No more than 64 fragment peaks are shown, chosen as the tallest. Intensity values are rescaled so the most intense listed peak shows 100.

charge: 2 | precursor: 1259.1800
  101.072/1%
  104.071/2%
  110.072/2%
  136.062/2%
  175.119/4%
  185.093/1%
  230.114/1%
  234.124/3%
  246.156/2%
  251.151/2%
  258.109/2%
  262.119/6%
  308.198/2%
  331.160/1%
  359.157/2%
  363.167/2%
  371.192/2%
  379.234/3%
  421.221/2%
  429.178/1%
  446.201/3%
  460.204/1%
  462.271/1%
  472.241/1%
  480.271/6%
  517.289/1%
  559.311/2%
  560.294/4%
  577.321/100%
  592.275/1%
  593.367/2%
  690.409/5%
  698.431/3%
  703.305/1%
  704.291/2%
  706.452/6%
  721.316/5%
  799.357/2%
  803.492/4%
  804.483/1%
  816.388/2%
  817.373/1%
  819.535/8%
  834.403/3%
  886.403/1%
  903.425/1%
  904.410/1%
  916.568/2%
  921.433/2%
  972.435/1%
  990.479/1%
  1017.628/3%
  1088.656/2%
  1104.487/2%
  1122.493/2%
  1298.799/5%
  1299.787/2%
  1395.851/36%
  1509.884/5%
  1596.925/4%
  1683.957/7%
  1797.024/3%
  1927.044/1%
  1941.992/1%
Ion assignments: immonium Q 101.072 | immonium H 110.072 | y1 175.119 | int(TQ) 230.114 | a2 234.124 | y2 246.156 | int(QE) 258.109 | b2 262.119 | int(PPL) 308.198 | int(TTQ) 331.160 | int(TQE) 359.157 | b3 363.167 | int(QEL) 371.192 | int(PPLA) 379.234 | b4-H2O 446.201 | int(TTQE) 460.204 | int(TQEL) 472.241 | y4 480.271 | y5-NH3 560.294 | y5 577.321 | b5 592.275 | int(PPLATI) 593.367 | y6 690.409 | y13^2 698.431 | b6-H2O 703.305 | b6-NH3 704.291 | b6 721.316 | y7 803.492 | b7-H2O 816.388 | b7-NH3 817.373 | b7 834.403 | b8-H2O 903.425 | b8-NH3 904.410 | y8 916.568 | b8 921.433 | y9 1017.628 | y10 1088.656 | b10-H2O 1104.487 | y12 1298.799 | y13 1395.851 | y14 1509.884 | y15 1596.925 | y16 1683.957 | y17 1797.024
Likeliest peptide: NFTTQELSSNPPLATILIPPHAR, probability 0.99
Elemental formula: C113H181N31O34; Monoisotopic mass: 2516.3387 Da; Error: +2.7 ppm; Cleavages seen: 18 of 22; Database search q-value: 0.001; Source protein: Glycogen synthase kinase-3 beta (GSK3B, P49841); Position in protein: 361-383; Taxon: Homo sapiens; Order taken from the database: N1-F2, T4-Q5, P12-L13, P20-H21

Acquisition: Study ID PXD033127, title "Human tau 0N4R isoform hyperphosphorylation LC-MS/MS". The sample derives from Homo sapiens. Experimental condition: material: recombinant tau 0N4R protein; genotype: wild type tau; treatment: PKA then GSK-3beta phosphorylation. enzyme=trypsin. Source instrument: Q Exactive.